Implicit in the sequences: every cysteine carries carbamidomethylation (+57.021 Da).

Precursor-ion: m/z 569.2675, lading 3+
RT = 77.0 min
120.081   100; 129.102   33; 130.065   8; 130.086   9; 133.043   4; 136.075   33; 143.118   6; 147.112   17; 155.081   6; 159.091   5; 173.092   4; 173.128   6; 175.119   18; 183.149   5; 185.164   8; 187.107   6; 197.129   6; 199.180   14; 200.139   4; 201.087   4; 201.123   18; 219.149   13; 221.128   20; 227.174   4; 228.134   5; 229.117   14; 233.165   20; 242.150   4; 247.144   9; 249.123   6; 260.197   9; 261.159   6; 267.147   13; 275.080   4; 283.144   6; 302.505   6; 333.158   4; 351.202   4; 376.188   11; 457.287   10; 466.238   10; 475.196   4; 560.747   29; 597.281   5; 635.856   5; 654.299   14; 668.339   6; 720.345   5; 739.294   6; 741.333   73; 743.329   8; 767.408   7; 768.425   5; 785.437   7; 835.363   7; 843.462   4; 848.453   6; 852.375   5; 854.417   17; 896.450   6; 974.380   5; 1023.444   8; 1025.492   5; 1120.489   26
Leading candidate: VFMSCNLISGMYQR, probability 99%
Modifications: only the fixed ones; Calculated monoisotopic mass: 1704.7786 Da; Explained intensity: 49%; Bonds covered: 8 of 13; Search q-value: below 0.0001; Source protein: Elongation factor 1-gamma (103316711, A0A7M7H607); Residues: 324-337; Organism: Nasonia vitripennis; Neutral mass: 1704.781 Da
Peaks accounted for: 120.08 F immonium | 133.04 C(cam) immonium | 136.08 Y immonium | 173.13 internal-IS-28 | 175.12 y1 | 199.18 internal-LI-28 | 200.14 internal-NL-28 | 201.12 internal-IS | 219.15 a2 | 227.17 internal-LI | 228.13 internal-NL | 247.14 b2 | 275.08 internal-CN | 466.24 y3 | 475.20 internal-SCNL | 597.28 y4 | 654.30 y5 | 739.29 b6 | 741.33 y6 | 852.38 b7 | 854.42 y7

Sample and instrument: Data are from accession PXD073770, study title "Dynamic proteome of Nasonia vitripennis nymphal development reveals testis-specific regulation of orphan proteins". Sample: Nasonia vitripennis. Peptides were generated by digestion with trypsin. The peptides were measured on Q Exactive HF.